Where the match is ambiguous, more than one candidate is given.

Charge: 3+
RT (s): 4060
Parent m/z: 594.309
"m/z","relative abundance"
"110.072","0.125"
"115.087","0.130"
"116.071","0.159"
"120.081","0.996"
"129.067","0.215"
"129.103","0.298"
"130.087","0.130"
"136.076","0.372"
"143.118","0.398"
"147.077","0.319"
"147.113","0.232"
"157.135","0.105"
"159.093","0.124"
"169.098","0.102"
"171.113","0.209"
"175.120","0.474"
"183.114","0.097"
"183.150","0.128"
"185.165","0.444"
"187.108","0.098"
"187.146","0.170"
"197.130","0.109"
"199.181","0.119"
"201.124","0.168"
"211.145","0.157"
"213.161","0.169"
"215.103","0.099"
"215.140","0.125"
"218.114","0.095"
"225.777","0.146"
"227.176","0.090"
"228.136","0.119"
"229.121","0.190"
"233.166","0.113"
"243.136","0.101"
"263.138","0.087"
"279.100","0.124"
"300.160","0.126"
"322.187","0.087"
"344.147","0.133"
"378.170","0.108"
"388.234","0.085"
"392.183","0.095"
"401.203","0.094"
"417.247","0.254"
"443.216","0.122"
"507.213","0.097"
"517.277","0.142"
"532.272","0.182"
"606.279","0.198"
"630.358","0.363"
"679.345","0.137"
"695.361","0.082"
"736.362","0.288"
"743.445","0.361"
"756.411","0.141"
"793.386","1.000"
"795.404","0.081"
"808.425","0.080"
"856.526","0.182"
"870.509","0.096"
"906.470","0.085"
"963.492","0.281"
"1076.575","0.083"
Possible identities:
1. VDLDYVLGIGGFDLER - near certain
PTMs: none
Formula: C81H125N19O26
Monoisotopic mass: 1779.9043 Da
Explained intensity: 42%
Bonds covered: 12 of 15
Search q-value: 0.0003
Neutral mass: 1779.905 Da
Order not fixed by the main ion series: V1-D2, L3-D4, L14-E15
Fragment matches: [(120.081, "Imm-F"), (136.076, "Imm-Y"), (175.120, "y1"), (187.108, "a2"), (215.103, "b2"), (228.136, "int. GIG"), (344.147, "int. DLD"), (378.170, "int. DYV"), (392.183, "int. LDY"), (417.247, "y3"), (443.216, "b4"), (507.213, "int. DLDY"), (532.272, "y4"), (606.279, "b5"), (679.345, "y5"), (736.362, "y6"), (793.386, "y7"), (906.470, "y8"), (963.492, "y9"), (1076.575, "y10")]

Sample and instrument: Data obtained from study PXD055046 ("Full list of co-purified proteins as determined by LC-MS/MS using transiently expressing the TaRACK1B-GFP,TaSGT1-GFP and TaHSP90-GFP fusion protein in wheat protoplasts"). Sample origin: Triticum aestivum. Sample conditions: material: protoplasts; genotype: transient expression of TaSGT1-GFP; treatment: bait TaSGT1-GFP; time: 16 h after transfection; extract: immunoprecipitation eluate. Protease: trypsin. Fragmentation mode: HCD.